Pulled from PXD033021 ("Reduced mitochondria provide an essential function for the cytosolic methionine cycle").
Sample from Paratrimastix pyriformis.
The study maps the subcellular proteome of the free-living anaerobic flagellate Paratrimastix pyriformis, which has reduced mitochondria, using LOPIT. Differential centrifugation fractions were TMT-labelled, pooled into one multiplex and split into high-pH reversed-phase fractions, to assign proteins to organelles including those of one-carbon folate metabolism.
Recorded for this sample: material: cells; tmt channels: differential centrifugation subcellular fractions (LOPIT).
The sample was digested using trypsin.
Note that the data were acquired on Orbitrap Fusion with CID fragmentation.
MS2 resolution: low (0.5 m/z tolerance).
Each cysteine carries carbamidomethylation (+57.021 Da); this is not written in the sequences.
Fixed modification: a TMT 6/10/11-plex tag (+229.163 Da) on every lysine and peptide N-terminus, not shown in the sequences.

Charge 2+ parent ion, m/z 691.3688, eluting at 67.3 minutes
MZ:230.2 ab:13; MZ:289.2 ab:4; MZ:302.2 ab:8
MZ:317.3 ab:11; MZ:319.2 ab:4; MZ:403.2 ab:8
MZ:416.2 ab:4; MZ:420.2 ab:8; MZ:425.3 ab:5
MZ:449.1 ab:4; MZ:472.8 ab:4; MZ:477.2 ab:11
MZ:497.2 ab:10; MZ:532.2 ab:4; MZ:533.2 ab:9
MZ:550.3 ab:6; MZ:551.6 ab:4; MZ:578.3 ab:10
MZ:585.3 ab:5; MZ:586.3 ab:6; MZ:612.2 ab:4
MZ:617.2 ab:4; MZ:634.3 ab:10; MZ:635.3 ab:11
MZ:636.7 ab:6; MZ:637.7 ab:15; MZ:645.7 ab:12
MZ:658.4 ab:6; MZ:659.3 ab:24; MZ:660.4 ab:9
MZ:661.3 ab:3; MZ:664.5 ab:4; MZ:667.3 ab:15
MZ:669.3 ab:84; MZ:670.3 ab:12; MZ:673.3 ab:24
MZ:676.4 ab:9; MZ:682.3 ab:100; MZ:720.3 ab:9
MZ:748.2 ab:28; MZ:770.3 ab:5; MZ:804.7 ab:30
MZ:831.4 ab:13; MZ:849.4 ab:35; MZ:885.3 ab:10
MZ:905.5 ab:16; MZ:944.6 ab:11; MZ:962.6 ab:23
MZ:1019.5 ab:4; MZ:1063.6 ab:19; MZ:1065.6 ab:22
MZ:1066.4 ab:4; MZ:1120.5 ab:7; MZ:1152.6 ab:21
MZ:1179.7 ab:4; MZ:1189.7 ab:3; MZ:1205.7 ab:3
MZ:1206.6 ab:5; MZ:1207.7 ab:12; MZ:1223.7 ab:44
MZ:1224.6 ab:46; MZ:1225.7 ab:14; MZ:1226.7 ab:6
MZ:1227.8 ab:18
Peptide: SCTGLTLTGSR - 0.99
Elemental formula: C53[13C]4H101N16[15N]O20S | Theoretical neutral mass: 1380.7234 Da | Precursor mass error: -0.3 ppm | Bond coverage: 10 of 10 | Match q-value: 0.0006 | Protein match: Zymogen granule membrane glycoprotein (PAPYR_1452, A0ABQ8UT05) | Position in protein: 2762-2772 | Residues the ladder does not order: none
Annotation:
289.2  a1
302.2  y3-17
317.3  b1
319.2  y3
403.2  y4-17 or y8^2
420.2  y4
449.1  a2
477.2  b2
533.2  y5 or y10^2
550.3  a3
578.3  b3
634.3  y6
635.3  b4
682.3  parent-18^2
804.7  y8
831.4  b6-18
849.4  b6
905.5  y9
944.6  b7-18
962.6  b7
1063.6  b8
1065.6  y10
1066.4  y10 iso1
1120.5  b9
1179.7  a10
1189.7  b10-18
1207.7  b10